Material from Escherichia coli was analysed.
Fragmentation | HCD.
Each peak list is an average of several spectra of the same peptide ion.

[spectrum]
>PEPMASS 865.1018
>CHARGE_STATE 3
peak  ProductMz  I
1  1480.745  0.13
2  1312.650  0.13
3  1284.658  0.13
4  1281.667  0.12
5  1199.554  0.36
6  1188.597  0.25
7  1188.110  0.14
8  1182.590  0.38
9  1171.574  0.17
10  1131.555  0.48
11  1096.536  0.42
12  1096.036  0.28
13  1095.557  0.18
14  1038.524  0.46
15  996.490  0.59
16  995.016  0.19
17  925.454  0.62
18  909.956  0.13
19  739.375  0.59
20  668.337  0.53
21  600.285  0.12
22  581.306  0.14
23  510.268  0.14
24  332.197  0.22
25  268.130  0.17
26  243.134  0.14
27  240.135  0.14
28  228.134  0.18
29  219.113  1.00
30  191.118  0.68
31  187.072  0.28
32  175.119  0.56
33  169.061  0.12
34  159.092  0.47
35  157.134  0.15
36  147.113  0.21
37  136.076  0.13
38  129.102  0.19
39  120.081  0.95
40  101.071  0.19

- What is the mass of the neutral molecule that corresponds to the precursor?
  The neutral mass is 2592.284 Da, from (m/z − 1.00728) × 3.

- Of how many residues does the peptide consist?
  Number of residues: 25.

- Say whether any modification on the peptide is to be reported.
  Yes, the following: a sodium ion in place of a proton on E12.

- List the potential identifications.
  1) FAIADSGLSVSELVSVAWASASTFR and a sodium ion in place of a proton (+21.982 Da), position not fixed by the fragments - 0.99

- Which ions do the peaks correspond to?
  y1 (175.119), y4 (510.268), y5 (581.306), y6 (668.337), y7 (739.375), y8 (925.454), y9 (996.490), y10 (1095.557), y11 (1182.590), y12 (1281.667), y17++ (909.956), y19++ (995.016), y20++ (1038.524), y21++ (1096.036), y22++ (1131.555), b2 (219.113), b3 (332.197), b12 (1199.554), b13 (1312.650), a2 (191.118), a12 (1171.574), a13 (1284.658), internal AD (187.072), imm(F) (120.081), imm(W) (159.092), y21++ 13C (1096.536)

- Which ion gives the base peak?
  The signal at m/z 219.113 corresponds to b2, namely the first 2 residues (FA), charge 1+.

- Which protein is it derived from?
  Catalase-peroxidase (katG, P13029), residues 455 to 479.

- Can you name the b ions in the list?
  b2, b3, b12 and b13.

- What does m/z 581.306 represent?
  m/z 581.306 is y5: the last 5 residues (ASTFR), charge 1+.